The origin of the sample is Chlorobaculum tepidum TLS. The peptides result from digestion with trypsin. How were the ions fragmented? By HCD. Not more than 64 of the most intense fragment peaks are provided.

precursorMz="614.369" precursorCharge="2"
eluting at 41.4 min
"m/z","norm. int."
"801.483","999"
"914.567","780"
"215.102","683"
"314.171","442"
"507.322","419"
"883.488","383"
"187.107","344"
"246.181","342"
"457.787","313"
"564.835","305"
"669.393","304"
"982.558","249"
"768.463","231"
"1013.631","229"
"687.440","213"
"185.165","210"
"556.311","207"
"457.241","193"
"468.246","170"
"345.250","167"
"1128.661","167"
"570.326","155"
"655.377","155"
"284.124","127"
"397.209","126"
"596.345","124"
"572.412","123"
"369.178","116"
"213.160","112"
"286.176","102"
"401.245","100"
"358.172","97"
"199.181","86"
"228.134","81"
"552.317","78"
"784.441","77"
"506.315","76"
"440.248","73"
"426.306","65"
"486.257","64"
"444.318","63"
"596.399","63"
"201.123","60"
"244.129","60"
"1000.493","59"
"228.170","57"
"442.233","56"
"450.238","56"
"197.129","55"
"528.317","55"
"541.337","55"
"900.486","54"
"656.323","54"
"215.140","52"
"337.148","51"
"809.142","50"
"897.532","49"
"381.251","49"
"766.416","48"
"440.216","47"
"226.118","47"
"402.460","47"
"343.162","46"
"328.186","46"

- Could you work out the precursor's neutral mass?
  By the relation M = (m/z − 1.00728) × 2, M is 1226.723 Da.

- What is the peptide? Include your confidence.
  VDVINDKVVVK
Estimated confidence: 0.99

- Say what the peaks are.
  246.18,y2
345.25,y3
444.32,y4
572.41,y5
687.44,y6
801.48,y7
401.25,y7²⁺
914.57,y8
457.79,y8²⁺
1013.63,y9
507.32,y9²⁺
1128.66,y10
564.84,y10²⁺
215.10,b2
314.17,b3
656.32,b6
883.49,b8
982.56,b9
228.17,y2-H2O
426.31,y4-H2O
897.53,y8-NH3
766.42,b7-H2O
187.11,a2
286.18,a3
185.17,internal VI-CO
213.16,internal VI
228.13,internal IN
244.13,internal DK
328.19,internal DVI
343.16,internal IND
358.17,internal NDK
442.23,internal DVIN
457.24,internal NDKV